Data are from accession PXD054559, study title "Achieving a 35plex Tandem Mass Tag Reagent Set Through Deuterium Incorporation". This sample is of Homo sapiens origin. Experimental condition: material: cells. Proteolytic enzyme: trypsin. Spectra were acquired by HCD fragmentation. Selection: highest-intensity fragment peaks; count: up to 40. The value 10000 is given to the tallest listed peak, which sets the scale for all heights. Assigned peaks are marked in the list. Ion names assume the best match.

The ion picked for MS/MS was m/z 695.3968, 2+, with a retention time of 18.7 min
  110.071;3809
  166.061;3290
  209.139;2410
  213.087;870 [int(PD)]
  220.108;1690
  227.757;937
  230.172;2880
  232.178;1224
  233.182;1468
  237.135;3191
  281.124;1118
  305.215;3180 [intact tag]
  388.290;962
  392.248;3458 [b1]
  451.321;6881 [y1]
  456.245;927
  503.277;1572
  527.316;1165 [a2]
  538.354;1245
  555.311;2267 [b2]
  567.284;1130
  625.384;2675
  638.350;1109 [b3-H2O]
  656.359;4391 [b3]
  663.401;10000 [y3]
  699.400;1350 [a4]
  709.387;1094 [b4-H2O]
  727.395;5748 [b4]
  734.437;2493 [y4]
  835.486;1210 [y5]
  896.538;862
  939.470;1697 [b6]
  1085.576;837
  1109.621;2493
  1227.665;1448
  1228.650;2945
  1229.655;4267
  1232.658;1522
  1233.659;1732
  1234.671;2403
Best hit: (+304.21)-SYTAPDK(+304.21)
Reliability: near certain
PTMs: a TMTpro tag on the N-terminus and a TMTpro tag on K7; Molecular formula: C50[13C]14H102N10[15N]4O19; Calculated mass: 1388.7797 Da; Explained intensity: 49%; Protein match: Microtubule cross-linking factor 2 (MTCL2, O94964); Precursor neutral mass: 1388.779 Da